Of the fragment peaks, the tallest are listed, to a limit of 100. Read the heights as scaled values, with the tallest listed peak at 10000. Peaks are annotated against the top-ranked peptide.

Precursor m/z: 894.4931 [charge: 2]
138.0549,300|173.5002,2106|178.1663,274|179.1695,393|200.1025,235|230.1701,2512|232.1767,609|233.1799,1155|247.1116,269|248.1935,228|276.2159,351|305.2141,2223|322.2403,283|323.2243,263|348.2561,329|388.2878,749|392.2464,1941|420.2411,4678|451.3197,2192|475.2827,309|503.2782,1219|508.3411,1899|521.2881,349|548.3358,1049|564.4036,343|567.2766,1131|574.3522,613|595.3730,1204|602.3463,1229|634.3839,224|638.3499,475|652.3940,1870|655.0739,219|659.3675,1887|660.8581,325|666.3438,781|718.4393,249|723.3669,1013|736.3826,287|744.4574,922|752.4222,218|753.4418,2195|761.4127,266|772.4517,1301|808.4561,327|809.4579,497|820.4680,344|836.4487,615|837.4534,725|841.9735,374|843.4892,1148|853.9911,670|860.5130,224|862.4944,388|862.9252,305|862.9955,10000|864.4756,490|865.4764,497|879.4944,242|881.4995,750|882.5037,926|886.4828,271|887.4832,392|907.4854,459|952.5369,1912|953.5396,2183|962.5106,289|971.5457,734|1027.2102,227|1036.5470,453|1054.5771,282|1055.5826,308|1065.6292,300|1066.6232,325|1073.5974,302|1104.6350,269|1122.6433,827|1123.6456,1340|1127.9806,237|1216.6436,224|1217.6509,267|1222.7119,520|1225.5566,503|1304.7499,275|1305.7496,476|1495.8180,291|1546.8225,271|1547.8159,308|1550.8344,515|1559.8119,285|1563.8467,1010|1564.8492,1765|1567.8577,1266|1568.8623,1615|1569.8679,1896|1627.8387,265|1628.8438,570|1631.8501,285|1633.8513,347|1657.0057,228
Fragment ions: y1 +K[TMTpro] (451.3197), y2 +G (508.3411), y3 +S (595.3730), y4 +G (652.3940), y5 +T (753.4418), y6 +Q (881.4995), y7 +A (952.5369), y8 +I (1065.6292), y9 +G (1122.6433), b1 +[TMTpro]-D (420.2411), b2 +M[Oxidation] (567.2766), b3 +V (666.3438), b4 +G (723.3669), b5 +I (836.4487), b6 +A (907.4854), y4-H2O (634.3839), y6-NH3 (864.4756), y9-H2O (1104.6350), y11-CH4SO (1304.7499), b2-CH4SO (503.2782), b3-CH4SO (602.3463), b4-CH4SO (659.3675), b5-CH4SO (772.4517), b6-CH4SO (843.4892), b7-CH4SO (971.5457), b10-CH4SO (1216.6436), a1 (392.2464), a3 (638.3499), a5 (808.4561), a6 (879.4944), prec-CH4SO++ (862.4944), whole tag (305.2141), y6-NH3 iso1 (865.4764), y7 iso1 (953.5396), y8 iso1 (1066.6232), b10-CH4SO iso1 (1217.6509)
Assignment: [TMTpro]-DM[Oxidation]VGIAQTGSGK[TMTpro] (confidence 0.99)
PTMs: a TMTpro tag on the N-terminus, oxidation on M2 and a TMTpro tag on K12
Monoisotopic mass: 1786.9744 Da
Precursor error: -1.6 ppm
Share of listed intensity explained: 46%
Protein's organism: Rattus norvegicus
Neutral mass: 1786.972 Da
Order not fixed by the main ion series: none

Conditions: Species: Rattus norvegicus. The sample: material: whole brain. Protease used: trypsin. Fragmentation by HCD; spectra measured on Orbitrap Fusion.